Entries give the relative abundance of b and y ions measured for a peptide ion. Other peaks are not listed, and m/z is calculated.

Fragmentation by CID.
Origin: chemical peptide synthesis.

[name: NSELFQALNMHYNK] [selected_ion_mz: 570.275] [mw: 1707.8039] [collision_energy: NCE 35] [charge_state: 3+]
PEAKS
	202.082	8.37 (b2)
	261.156	2.84 (y2)
	281.143	1.55 (y4++)
	331.125	8.57 (b3)
	346.663	2.55 (y5++)
	403.684	11.00 (y6++)
	424.219	4.68 (y3)
	444.209	14.64 (b4)
	460.226	7.27 (y7++)
	495.745	11.93 (y8++)
	559.774	19.62 (y9++)
	561.278	83.25 (y4)
	591.277	3.41 (b5)
	633.308	61.38 (y10++)
	643.303	1.80 (b11++)
	689.850	68.75 (y11++)
	692.318	5.41 (y5)
	719.336	6.13 (b6)
	724.835	5.87 (b12++)
	754.372	100.00 (y12++)
	781.856	13.77 (b13++)
	790.373	10.45 (b7)
	797.888	24.02 (y13++)
	806.361	10.19 (y6)
	903.457	0.84 (b8)
	919.445	1.61 (y7)
	990.483	1.54 (y8)
	1017.500	0.10 (b9)
	1118.541	0.10 (y9)
	1285.599	0.21 (b11)

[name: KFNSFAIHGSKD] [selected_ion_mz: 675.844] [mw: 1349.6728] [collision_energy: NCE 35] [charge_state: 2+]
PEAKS
	262.140	7.47 (y2)
	276.171	4.38 (b2)
	348.179	0.34 (b6++)
	349.172	6.90 (y3)
	364.190	0.21 (y7++)
	390.214	2.90 (b3)
	406.193	19.74 (y4)
	437.725	0.69 (y8++)
	473.251	4.94 (b8++)
	477.246	1.43 (b4)
	481.241	0.87 (y9++)
	501.761	3.76 (b9++)
	538.262	3.74 (y10++)
	543.252	40.09 (y5)
	545.277	16.37 (b10++)
	609.325	100.00 (b11++)
	611.796	33.74 (y11++)
	624.314	6.64 (b5)
	656.336	13.07 (y6)
	695.351	5.89 (b6)
	727.373	15.60 (y7)
	808.435	33.54 (b7)
	874.442	11.85 (y8)
	945.494	39.89 (b8)
	961.474	14.89 (y9)
	1002.516	9.00 (b9)
	1075.517	24.68 (y10)
	1089.548	17.35 (b10)
	1222.585	28.30 (y11)

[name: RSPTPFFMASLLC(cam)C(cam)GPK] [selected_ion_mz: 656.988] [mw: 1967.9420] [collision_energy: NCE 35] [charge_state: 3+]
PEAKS
	231.112	0.45 (y4++)
	244.140	8.34 (b2)
	244.166	8.34 (y2)
	270.150	1.12 (b5++)
	301.187	11.41 (y3)
	311.128	1.18 (y5++)
	341.193	1.61 (b3)
	343.685	1.63 (b6++)
	367.670	2.16 (y6++)
	417.219	7.57 (b7++)
	424.212	4.94 (y7++)
	442.241	3.14 (b4)
	461.218	18.16 (y4)
	467.728	5.49 (y8++)
	482.739	22.29 (b8++)
	503.246	7.47 (y9++)
	518.258	48.17 (b9++)
	539.294	4.32 (b5)
	561.774	31.32 (b10++)
	568.767	5.46 (y10++)
	618.316	33.13 (b11++)
	621.248	100.00 (y5)
	674.858	77.10 (b12++)
	686.362	4.37 (b6)
	715.835	1.73 (y12++)
	734.332	93.70 (y6)
	764.361	4.32 (y13++)
	814.885	2.06 (y14++)
	833.430	9.05 (b7)
	834.888	19.30 (b14++)
	847.416	19.73 (y7)
	863.399	42.04 (b15++)
	863.412	42.04 (y15++)
	906.928	0.86 (y16++)
	934.448	17.72 (y8)
	964.471	6.16 (b8)
	1005.486	6.05 (y9)
	1035.508	5.15 (b9)
	1122.540	4.10 (b10)
	1136.526	1.63 (y10)
	1235.624	2.98 (b11)
	1348.708	0.37 (b12)

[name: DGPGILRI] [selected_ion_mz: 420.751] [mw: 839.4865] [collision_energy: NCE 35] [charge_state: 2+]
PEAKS
	132.102	3.17 (y1)
	173.056	1.47 (b2)
	257.689	0.29 (y4++)
	270.108	1.99 (b3)
	286.200	1.40 (y5++)
	288.203	10.06 (y2)
	327.130	4.96 (b4)
	334.726	100.00 (y6++)
	355.203	19.15 (b7++)
	363.237	6.12 (y7++)
	401.287	77.00 (y3)
	440.214	28.88 (b5)
	514.371	8.64 (y4)
	553.298	7.49 (b6)
	571.393	6.10 (y5)
	668.445	3.47 (y6)
	709.399	8.25 (b7)
	725.467	0.73 (y7)

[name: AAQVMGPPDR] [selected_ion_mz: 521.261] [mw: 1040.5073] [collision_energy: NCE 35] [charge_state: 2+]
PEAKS
	175.119	1.70 (y1)
	271.140	11.44 (b3)
	290.146	0.35 (y2)
	336.660	1.05 (y6++)
	370.208	17.31 (b4)
	387.199	1.35 (y3)
	450.224	21.03 (y8++)
	484.251	98.58 (y4)
	485.742	4.14 (y9++)
	501.249	63.38 (b5)
	541.273	100.00 (y5)
	558.270	69.48 (b6)
	655.323	0.55 (b7)
	672.313	33.54 (y6)
	752.376	0.67 (b8)
	771.382	18.14 (y7)
	867.403	2.42 (b9)
	899.440	1.24 (y8)
	970.477	0.06 (y9)

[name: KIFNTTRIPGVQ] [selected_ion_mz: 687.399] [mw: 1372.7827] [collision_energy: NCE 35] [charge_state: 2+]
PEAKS
	242.186	3.46 (b2)
	246.145	3.65 (y2)
	303.166	1.29 (y3)
	335.206	0.71 (y6++)
	353.200	1.00 (b6++)
	389.255	2.22 (b3)
	400.219	47.39 (y4)
	431.251	1.25 (b7++)
	436.253	1.37 (y8++)
	493.275	1.71 (y9++)
	503.298	3.89 (b4)
	513.303	13.94 (y5)
	536.319	6.20 (b9++)
	564.830	4.14 (b10++)
	604.345	10.52 (b5)
	614.364	100.00 (b11++)
	623.351	14.71 (y11++)
	669.404	69.53 (y6)
	705.393	1.60 (b6)
	770.452	14.37 (y7)
	861.494	16.28 (b7)
	871.500	16.47 (y8)
	974.578	85.55 (b8)
	985.543	19.56 (y9)
	1071.631	1.50 (b9)
	1128.652	3.46 (b10)
	1132.611	41.02 (y10)
	1227.721	31.15 (b11)
	1245.695	12.32 (y11)